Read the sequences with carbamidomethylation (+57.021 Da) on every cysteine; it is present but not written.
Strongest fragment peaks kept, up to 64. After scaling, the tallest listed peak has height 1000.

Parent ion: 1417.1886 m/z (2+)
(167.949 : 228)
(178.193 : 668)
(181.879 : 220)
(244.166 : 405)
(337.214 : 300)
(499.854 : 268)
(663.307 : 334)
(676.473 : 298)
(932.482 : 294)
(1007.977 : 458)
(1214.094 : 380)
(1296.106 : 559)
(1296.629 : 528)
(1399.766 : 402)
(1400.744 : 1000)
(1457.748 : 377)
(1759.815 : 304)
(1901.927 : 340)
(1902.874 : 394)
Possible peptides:
1. KEGGQYGLVAACAAGGQGHAMIVEAYPK, probability 0.90
Calculated monoisotopic mass: 2832.3687 Da | Precursor error: -2.1 ppm | Share of listed intensity explained: 37% | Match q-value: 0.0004 | From protein: Trifunctional enzyme subunit beta, mitochondrial (HADHB, P55084) | Residues: 447-474 | Observed mass: 2832.363 Da | Order not shown by the fragments: K1-Y6, G7-V9, C12-A14, G15-M21, I22-A25, P27-K28
Peak labels:
- y2, 244.166
- b6, 663.307
- b9, 932.482
- b21 2+, 1007.977
- b25 2+, 1214.094
- y14, 1457.748
- y17, 1759.815
- y19, 1901.927

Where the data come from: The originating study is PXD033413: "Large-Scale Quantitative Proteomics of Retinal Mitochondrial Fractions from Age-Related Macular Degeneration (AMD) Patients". Sample organism: Homo sapiens. The sample: material: retinal pigment epithelium, organelle-enriched fraction; clinical group: no AMD (Minnesota Grading System stage 1). Digestion was done with trypsin. The mass spectrometer used for acquisition was Orbitrap Fusion Lumos.